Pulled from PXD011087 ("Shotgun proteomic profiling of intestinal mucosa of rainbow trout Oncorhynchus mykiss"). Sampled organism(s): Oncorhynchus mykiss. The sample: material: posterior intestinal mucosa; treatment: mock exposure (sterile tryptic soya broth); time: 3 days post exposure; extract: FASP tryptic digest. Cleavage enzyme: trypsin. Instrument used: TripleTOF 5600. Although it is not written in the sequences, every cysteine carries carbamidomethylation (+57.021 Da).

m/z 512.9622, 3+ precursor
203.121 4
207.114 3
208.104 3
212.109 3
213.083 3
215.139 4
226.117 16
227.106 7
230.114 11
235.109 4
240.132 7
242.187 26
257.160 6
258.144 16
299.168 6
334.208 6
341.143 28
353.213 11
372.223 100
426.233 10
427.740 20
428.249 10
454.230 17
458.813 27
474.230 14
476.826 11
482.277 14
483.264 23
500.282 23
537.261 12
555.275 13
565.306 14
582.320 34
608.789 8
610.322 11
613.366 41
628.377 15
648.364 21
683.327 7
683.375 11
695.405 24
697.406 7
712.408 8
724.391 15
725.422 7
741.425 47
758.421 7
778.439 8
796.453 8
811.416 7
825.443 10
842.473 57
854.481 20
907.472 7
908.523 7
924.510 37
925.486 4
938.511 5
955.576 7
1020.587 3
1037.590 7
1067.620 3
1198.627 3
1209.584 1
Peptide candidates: {"LKPDQITQIQPQK": "99%"}
Monoisotopic mass: 1535.8671 Da; Mass error: -1.5 ppm
Peak labels: 215.139 = int(IT), 226.117 = int(QP), 230.114 = int(TQ), 242.187 = b2, 257.160 = y2-18, 258.144 = y2-17, 341.143 = int(PDQ), 372.223 = y3, 454.230 = int(PDQI), 483.264 = y4-17, 500.282 = y4, 555.275 = int(PDQIT), 565.306 = b5-17, 582.320 = b5, 613.366 = y5, 648.364 = y11^2, 695.405 = b6, 712.408 = y12^2, 724.391 = y6-17, 741.425 = y6, 778.439 = b7-18, 796.453 = b7, 825.443 = y7-17, 842.473 = y7, 907.472 = b8-17, 924.510 = b8, 955.576 = y8, 1020.587 = b9-17, 1037.590 = b9, 1198.627 = y10